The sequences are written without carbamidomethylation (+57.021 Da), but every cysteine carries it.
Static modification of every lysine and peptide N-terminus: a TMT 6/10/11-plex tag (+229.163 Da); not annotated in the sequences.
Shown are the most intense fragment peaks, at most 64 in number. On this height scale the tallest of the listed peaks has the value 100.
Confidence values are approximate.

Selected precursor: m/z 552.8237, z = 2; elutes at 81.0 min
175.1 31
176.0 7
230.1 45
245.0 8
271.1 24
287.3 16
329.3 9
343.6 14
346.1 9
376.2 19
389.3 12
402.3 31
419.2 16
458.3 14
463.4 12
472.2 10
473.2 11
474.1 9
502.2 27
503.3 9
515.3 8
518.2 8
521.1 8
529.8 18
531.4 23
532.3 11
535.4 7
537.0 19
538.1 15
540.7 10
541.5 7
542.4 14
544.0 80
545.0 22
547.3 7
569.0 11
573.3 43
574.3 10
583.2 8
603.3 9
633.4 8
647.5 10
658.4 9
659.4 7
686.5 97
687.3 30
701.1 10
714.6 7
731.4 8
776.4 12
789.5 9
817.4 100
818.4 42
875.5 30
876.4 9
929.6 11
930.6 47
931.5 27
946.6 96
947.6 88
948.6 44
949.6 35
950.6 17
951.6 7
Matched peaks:
  817.4 b6
  686.5 b5
  544.0 precursor-H2O^2
  930.6 b7
  573.3 b4
  175.1 y1
  687.3 b5 M+1
  502.2 b3
  931.5 b7 M+1
  271.1 y2-NH3
  419.2 y3
  287.3 b1
  532.3 y4
  574.3 b4 M+1
  503.3 b3 M+1
  658.4 a5
  603.3 y5
  515.3 y4-NH3
  731.4 y6
Proposed sequence: GSQAIMLR (99%)
PTMs: only the fixed ones; Chemical formula: C44[13C]4H86N13[15N]O13S; Explained intensity: 42%; Protein: Laminin subunit beta-3 (LAMB3, Q13751); Observed mass: 1103.633 Da

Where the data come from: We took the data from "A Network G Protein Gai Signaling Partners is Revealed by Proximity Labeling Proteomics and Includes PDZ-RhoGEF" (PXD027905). Species: Homo sapiens. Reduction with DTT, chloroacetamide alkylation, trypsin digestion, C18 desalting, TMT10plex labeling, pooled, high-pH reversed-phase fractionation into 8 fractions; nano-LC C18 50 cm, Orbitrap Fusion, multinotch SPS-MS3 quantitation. Peptides were produced with trypsin as the protease. Which instrument and fragmentation? Orbitrap Fusion and CID. Fragment masses are of low resolution, good to about 0.5 m/z.